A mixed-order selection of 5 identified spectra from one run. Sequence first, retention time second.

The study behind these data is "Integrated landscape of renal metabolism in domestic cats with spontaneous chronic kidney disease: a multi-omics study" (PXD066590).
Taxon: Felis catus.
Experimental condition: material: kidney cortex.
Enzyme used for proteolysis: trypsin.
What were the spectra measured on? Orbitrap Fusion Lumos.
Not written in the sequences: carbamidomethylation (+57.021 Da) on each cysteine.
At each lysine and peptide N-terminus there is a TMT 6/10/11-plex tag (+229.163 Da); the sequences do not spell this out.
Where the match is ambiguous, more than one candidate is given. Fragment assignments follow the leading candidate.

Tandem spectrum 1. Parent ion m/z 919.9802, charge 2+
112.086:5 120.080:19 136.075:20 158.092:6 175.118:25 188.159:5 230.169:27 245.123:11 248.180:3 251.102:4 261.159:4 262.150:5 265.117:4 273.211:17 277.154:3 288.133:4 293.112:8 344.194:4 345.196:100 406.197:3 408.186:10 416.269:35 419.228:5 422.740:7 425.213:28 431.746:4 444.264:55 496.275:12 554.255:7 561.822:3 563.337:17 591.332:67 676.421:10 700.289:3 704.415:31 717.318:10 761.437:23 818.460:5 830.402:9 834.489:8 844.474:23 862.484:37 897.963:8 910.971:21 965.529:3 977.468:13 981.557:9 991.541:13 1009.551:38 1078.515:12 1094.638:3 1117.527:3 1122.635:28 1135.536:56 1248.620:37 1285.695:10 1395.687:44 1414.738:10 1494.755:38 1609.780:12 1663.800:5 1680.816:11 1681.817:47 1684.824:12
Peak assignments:
* 175.118 = y1
* 262.150 = y2
* 425.213 = y3
* 554.255 = y4
* 717.318 = y5
* 830.402 = y6
* 977.468 = y7
* 1078.515 = y8
* 1135.536 = y9
* 1248.620 = y10
* 1395.687 = y11
* 1494.755 = y12
* 345.196 = b1
* 444.264 = b2
* 591.332 = b3
* 704.415 = b4
* 761.437 = b5
* 862.484 = b6
* 1009.551 = b7
* 1122.635 = b8
* 1285.695 = b9
* 1414.738 = b10
* 158.092 = y1-NH3
* 245.123 = y2-NH3
* 408.186 = y3-NH3
* 700.289 = y5-NH3
* 1117.527 = y9-H2O
* 844.474 = b6-H2O
* 991.541 = b7-H2O
* 416.269 = a2
* 563.337 = a3
* 676.421 = a4
* 834.489 = a6
* 981.557 = a7
* 1094.638 = a8
* 910.971 = p-H2O²⁺
* 251.102 = internal YS
* 261.159 = internal FL
* 265.117 = internal YE-CO
* 277.154 = internal LY
* 293.112 = internal YE
* 406.197 = internal LYE
* 419.228 = internal FLGT
* 112.086 = Imm-R-NH3
* 120.080 = Imm-F
* 136.075 = Imm-Y
* 230.169 = tag ion
Leading candidate: DVFLGTFLYEYSR, probability 99%
RT (min): 153.6

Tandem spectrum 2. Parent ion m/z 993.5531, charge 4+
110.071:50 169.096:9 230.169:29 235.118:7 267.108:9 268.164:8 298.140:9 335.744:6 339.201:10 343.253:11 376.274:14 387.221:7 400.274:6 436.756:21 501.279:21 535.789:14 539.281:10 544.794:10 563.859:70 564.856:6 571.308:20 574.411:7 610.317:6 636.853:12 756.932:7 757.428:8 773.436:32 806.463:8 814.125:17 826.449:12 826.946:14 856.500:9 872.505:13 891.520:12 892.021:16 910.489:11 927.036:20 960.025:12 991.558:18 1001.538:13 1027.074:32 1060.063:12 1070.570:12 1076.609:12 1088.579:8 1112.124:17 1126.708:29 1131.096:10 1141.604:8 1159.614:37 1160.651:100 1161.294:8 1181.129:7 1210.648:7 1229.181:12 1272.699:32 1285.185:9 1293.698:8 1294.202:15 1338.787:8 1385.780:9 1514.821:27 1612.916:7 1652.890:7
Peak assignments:
* 376.274 = y1
* 574.411 = y3
* 1126.708 = y8
* 563.859 = y8²⁺
* 1338.787 = y10
* 756.932 = y12²⁺
* 806.463 = y13²⁺
* 891.520 = y15²⁺
* 927.036 = y16²⁺
* 991.558 = y17²⁺
* 1027.074 = y18²⁺
* 1076.609 = y19²⁺
* 1112.124 = y20²⁺
* 1160.651 = y21²⁺
* 1229.181 = y22²⁺
* 1293.698 = y23²⁺
* 343.253 = b1
* 400.274 = b2
* 773.436 = b5
* 872.505 = b6
* 1001.538 = b7
* 1088.579 = b8
* 1159.614 = b9
* 1272.699 = b10
* 1385.780 = b11
* 1514.821 = b12
* 826.449 = b13²⁺
* 910.489 = b15²⁺
* 960.025 = b16²⁺
* 1060.063 = b18²⁺
* 1131.096 = b20²⁺
* 1285.185 = y23-NH3²⁺
* 1070.570 = b8-H2O
* 1141.604 = b9-H2O
* 169.096 = internal PA
* 235.118 = internal HP
* 267.108 = internal EH
* 268.164 = internal PAV
* 339.201 = internal PAVA
* 539.281 = internal PAVAEA
* 110.071 = Imm-H
* 230.169 = tag ion
* 757.428 = y12²⁺ iso1
* 826.946 = b13²⁺ iso1
* 892.021 = y15²⁺ iso1
* 1294.202 = y23²⁺ iso1
Leading candidate: IGPFEVESALIEHPAVAEAAVVSSPDPIRGEVVK, probability 99%
RT (min): 145.8

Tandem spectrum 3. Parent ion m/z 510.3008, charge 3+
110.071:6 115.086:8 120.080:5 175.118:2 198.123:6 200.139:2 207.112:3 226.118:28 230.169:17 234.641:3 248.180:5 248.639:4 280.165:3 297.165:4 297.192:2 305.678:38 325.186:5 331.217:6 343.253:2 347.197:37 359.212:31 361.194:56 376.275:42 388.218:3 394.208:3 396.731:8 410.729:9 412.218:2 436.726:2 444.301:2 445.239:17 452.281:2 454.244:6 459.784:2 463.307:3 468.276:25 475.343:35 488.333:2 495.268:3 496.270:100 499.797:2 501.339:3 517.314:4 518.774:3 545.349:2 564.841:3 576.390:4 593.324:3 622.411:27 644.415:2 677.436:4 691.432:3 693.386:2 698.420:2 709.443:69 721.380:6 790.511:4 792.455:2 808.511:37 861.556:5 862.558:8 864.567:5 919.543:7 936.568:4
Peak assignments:
* 376.275 = y1
* 475.343 = y2
* 622.411 = y3
* 709.443 = y4
* 808.511 = y5
* 936.568 = y6
* 517.314 = y7²⁺
* 359.212 = b1
* 496.270 = b2
* 248.639 = b2²⁺
* 593.324 = b3
* 297.165 = b3²⁺
* 721.380 = b4
* 361.194 = b4²⁺
* 410.729 = b5²⁺
* 454.244 = b6²⁺
* 691.432 = y4-H2O
* 919.543 = y6-NH3
* 459.784 = y6-H2O²⁺
* 445.239 = b6-H2O²⁺
* 518.774 = b7-H2O²⁺
* 331.217 = a1
* 468.276 = a2
* 693.386 = a4
* 198.123 = internal PQ-CO
* 226.118 = internal PQ
* 325.186 = internal PQV
* 412.218 = internal PQVS
* 110.071 = Imm-H
* 120.080 = Imm-F
* 230.169 = tag ion
Leading candidate: EHPQVSFVK, probability 99%
RT (min): 37.7

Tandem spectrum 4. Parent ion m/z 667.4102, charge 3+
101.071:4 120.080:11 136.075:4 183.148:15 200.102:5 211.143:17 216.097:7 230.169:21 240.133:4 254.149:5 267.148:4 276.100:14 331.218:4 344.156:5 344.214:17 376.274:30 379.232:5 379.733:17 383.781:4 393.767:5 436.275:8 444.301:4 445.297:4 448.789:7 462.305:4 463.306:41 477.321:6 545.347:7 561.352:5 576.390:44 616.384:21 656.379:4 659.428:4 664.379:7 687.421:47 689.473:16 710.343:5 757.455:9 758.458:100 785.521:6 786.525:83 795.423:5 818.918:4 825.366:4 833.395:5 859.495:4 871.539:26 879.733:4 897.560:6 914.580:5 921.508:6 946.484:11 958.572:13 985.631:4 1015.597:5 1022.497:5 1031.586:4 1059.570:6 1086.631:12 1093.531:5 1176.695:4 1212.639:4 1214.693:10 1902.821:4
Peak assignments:
* 376.274 = y1
* 463.306 = y2
* 576.390 = y3
* 689.473 = y4
* 786.525 = y5
* 393.767 = y5²⁺
* 914.580 = y6
* 331.218 = b1
* 444.301 = b2
* 545.347 = b3
* 616.384 = b4
* 687.421 = b5
* 758.458 = b6
* 871.539 = b7
* 958.572 = b8
* 1015.597 = b9
* 1086.631 = b10
* 1214.693 = b11
* 445.297 = y2-H2O
* 897.560 = y6-NH3
* 448.789 = y6-H2O²⁺
* 659.428 = a5
* 183.148 = internal PL-CO
* 200.102 = internal AQ
* 211.143 = internal PL
* 216.097 = internal SGA
* 344.156 = internal SGAQ
* 101.071 = Imm-Q
* 230.169 = tag ion
Leading candidate: TLTAAAISGAQPLLSK, probability 99%
RT (min): 129.5

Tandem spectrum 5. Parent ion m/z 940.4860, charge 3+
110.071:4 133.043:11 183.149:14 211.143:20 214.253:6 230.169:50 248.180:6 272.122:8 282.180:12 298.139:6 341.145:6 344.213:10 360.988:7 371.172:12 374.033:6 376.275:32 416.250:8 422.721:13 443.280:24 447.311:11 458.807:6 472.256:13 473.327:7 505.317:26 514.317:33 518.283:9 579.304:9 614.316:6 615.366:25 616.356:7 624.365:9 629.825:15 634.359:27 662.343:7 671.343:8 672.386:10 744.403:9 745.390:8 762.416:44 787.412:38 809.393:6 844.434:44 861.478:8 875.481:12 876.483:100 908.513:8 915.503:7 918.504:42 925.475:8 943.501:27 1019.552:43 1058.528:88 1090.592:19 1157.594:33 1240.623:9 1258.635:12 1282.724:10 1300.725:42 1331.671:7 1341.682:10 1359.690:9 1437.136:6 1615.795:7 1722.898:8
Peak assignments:
* 376.275 = y1
* 505.317 = y2
* 634.359 = y3
* 762.416 = y4
* 861.478 = y5
* 918.504 = y6
* 1019.552 = y7
* 1090.592 = y8
* 1300.725 = y10
* 344.213 = b1
* 443.280 = b2
* 514.317 = b3
* 615.366 = b4
* 672.386 = b5
* 787.412 = b6
* 844.434 = b7
* 943.501 = b8
* 1058.528 = b9
* 1157.594 = b10
* 1258.635 = b11
* 1359.690 = b12
* 744.403 = y4-H2O
* 745.390 = y4-NH3
* 1282.724 = y10-H2O
* 1240.623 = b11-H2O
* 1341.682 = b12-H2O
* 915.503 = a8
* 183.149 = internal PL-CO
* 211.143 = internal PL
* 272.122 = internal DGV
* 282.180 = internal PLA
* 371.172 = internal CPL
* 133.043 = Imm-C(cam)
* 230.169 = tag ion
Leading candidate: NVATGDGVDVTTCPLATGVQEEK, probability 99%
RT (min): 112.9